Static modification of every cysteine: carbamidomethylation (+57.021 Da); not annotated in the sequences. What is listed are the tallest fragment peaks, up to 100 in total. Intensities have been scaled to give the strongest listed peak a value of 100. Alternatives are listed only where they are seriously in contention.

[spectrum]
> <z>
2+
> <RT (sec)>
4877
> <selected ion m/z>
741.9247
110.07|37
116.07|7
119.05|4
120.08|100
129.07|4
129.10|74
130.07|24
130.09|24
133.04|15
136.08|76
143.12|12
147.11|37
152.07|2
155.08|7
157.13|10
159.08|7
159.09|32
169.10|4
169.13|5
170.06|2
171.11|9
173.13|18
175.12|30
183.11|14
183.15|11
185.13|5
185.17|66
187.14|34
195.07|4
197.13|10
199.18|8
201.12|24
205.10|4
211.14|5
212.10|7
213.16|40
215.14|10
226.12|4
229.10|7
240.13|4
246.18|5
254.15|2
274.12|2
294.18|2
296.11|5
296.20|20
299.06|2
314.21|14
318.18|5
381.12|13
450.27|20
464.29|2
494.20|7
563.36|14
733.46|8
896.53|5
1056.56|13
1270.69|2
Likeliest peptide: LVTLCYGIIGFVK (confident, 99%)
Elemental formula: C71H115N15O17S | Precursor error: +2.2 ppm | Bond coverage: 9 of 12 | Order not fixed by the main ion series: L1-V2, G7-I8, G10-F11
Fragment annotation: 147.11 = y1; 246.18 = y2; 450.27 = y4; 563.36 = y5; 733.46 = y7; 896.53 = y8; 1056.56 = y9; 1270.69 = y11; 213.16 = b2; 314.21 = b3; 129.10 = y1-H2O; 130.09 = y1-NH3; 296.20 = b3-H2O; 185.17 = a2; 143.12 = GI-CO internal; 171.11 = GI internal; 173.13 = VT-CO internal; 183.11 = VT-H2O internal; 187.14 = TL-CO internal; 197.13 = TL-H2O internal; 201.12 = VT internal; 205.10 = GF internal; 215.14 = TL internal; 274.12 = LC internal; 318.18 = IGF internal; 381.12 = CYG internal; 120.08 = imm(F); 133.04 = imm(C(cam)); 136.08 = imm(Y)

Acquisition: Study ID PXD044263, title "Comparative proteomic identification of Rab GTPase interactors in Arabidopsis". Species: Arabidopsis thaliana. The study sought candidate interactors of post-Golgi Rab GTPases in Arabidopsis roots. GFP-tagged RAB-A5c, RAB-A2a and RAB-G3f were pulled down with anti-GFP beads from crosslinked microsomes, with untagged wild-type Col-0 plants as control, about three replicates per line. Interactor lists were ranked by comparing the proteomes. Recorded for this sample: strain: Col-0; material: roots; treatment: naphthyl acetic acid; dose: 5 µM; time: 3 days after treatment (17 days growth); medium: 0.3x Murashige and Skoog, 1% sucrose, liquid; extract: anti-GFP co-immunoprecipitation of crosslinked microsomes. Enzyme: trypsin. MS instrument: Q Exactive.